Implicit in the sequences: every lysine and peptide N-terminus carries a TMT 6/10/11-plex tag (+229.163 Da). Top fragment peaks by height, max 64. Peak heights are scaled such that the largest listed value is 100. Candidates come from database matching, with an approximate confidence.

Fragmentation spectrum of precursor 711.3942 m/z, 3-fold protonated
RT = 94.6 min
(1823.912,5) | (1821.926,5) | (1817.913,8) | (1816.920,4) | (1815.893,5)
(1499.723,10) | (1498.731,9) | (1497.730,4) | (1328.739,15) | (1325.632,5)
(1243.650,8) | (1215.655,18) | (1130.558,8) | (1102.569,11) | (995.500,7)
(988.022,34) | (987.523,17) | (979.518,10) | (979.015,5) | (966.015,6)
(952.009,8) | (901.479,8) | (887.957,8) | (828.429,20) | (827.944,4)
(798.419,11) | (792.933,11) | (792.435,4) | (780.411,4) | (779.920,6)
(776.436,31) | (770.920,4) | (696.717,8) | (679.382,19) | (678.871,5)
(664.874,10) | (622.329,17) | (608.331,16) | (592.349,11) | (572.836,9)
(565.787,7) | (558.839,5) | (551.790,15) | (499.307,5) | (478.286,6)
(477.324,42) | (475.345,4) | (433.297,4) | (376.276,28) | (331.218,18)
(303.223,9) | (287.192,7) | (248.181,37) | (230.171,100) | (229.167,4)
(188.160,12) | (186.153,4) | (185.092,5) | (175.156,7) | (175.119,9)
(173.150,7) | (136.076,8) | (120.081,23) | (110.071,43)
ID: no confident match

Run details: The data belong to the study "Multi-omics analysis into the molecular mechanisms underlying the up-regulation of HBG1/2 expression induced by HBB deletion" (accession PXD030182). The sample was obtained from Homo sapiens. Conditions of this sample: strain: HUDEP2; material: cells; mixed conditions: wild type and HBB knockout. Enzyme used for proteolysis: trypsin. Acquired on LTQ Orbitrap with HCD.